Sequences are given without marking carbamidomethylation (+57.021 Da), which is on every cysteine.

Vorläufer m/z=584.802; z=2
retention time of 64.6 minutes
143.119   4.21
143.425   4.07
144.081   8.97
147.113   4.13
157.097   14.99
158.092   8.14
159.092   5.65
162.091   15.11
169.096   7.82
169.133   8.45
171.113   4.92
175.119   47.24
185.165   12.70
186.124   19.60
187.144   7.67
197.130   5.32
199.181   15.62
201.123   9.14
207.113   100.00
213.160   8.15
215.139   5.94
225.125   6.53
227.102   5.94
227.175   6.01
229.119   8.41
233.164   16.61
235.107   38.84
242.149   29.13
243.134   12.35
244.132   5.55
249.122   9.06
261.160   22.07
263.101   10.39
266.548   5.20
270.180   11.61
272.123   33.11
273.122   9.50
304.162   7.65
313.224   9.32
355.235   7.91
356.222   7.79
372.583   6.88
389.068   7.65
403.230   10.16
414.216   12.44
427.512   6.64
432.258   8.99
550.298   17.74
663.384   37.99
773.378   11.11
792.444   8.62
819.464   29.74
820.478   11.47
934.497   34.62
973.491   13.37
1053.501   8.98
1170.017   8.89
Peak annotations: {"y1": 175.119, "y3": 403.230, "y4": 550.298, "y5": 663.384, "y7": 819.464, "y8": 934.497, "b2": 235.107, "y1-NH3": 158.092, "y2-NH3": 273.122, "a2": 207.113, "int. GV": 157.097, "int. VL-CO": 185.165, "int. ID-CO": 201.123, "int. VL": 213.160, "int. ID": 229.119, "int. LF-CO": 233.164, "int. LF": 261.160, "int. FD": 263.101, "int. GVL": 270.180, "int. DGV": 272.123}
Rank 1: SFDGVLFIDR
Estimated confidence: high
Formula: C54H81N13O16
Monoisotopic mass: 1167.5924 Da
Intensity explained: 59%
Backbone bonds with an ion: 6 of 9
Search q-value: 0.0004
From protein: Protein ELYS (MMYC01_203834, A0A175WAE3)
Residues: 33-42
Organism: Madurella mycetomatis
Neutral mass: 1167.589 Da
Order not shown by the fragments: S1-F2, G4-V5, I8-D9

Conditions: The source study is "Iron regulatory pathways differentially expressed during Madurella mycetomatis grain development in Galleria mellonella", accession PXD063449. The sample is from Madurella mycetomatis. Experimental condition: strain: MM55; material: mycelia; treatment: iron limitation; time: 7 days; medium: iron-deplete yeast nitrogen base with glucose and glutamine, pH 6.5; extract: SDS lysate, FASP tryptic digest. The digestion used trypsin. Precursors were fragmented using HCD; instrument: Q Exactive.